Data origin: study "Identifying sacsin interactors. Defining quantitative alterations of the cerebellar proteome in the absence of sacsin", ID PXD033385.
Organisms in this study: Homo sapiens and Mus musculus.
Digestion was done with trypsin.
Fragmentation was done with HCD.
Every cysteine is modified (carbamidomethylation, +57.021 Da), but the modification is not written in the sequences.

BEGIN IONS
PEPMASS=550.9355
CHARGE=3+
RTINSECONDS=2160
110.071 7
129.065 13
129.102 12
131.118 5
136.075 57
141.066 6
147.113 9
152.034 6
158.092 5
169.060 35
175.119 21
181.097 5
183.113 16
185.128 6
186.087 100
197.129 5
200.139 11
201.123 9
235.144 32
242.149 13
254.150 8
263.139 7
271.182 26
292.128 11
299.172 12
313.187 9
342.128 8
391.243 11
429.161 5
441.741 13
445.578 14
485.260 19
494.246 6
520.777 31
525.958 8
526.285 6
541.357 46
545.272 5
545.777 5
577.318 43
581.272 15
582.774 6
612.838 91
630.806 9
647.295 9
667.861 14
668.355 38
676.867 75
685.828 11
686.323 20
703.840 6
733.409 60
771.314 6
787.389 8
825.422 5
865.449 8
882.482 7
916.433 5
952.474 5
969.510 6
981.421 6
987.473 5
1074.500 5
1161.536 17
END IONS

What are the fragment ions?
mz,ion
147.113,y1
787.389,y6
916.433,y7
987.473,y8
1074.500,y9
1161.536,y10
581.272,y10^2+
630.806,y11^2+
263.139,b2
129.102,y1-H2O
685.828,y12-H2O^2+
686.323,y12-NH3^2+
235.144,a2
110.071,immonium H
136.075,immonium Y

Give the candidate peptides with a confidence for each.
VYQVSSAEHMQPFK (confidence 0.99)
Likely also present: GQIQALASPEDPIRR, 3+, precursor 550.97. Ions: y1 175.119, b2 186.087, b3 299.172, y4 541.357, y7 882.482, y8 969.510